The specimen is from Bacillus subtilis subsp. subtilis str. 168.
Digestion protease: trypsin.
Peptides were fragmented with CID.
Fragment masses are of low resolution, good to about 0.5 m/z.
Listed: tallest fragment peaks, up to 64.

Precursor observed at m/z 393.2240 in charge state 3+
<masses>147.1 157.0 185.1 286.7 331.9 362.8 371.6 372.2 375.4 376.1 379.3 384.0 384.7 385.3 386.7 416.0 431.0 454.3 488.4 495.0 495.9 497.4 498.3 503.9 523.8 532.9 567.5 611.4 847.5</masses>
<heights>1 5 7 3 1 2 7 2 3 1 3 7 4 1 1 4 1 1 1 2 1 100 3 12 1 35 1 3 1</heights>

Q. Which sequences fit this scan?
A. LAYEEGRLVK
Confidence: very high

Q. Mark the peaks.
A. 157.0 = a2, 185.1 = b2, 286.7 = y5++, 416.0 = y7++, 497.4 = y8++ or y4-H2O, 532.9 = y9++

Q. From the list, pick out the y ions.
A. y5, y7 and y9.

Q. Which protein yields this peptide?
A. Dihydroorotase (pyrC, P25995), residues 419 to 428.